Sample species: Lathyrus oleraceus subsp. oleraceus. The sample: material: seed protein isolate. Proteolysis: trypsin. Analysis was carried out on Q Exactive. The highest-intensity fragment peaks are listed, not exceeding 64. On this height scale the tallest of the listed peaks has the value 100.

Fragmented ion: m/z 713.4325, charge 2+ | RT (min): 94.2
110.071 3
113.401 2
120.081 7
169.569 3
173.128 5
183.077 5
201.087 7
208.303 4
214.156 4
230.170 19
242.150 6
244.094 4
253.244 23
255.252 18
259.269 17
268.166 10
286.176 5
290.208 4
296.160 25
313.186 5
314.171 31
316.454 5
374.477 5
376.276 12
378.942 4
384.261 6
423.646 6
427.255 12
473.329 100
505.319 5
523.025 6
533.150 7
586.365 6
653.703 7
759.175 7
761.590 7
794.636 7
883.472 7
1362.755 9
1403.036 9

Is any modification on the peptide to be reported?
Yes, report acetylation on the N-terminus and a TMT 6/10/11-plex tag on K11.

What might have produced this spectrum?
[Acetyl]-ASLLQAIVDPK[TMT6plex] (98%)

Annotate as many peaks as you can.
- y2, 473.33
- b3, 314.17
- b3-H2O, 296.16
- intact tag, 230.17
- b4, 427.26
- y1, 376.28
- b2, 201.09
- int. LQ, 242.15
- a3, 286.18
- int. LQA, 313.19
- b2-H2O, 183.08
- int. LQ-CO, 214.16

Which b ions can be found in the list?
b2, b3 and b4.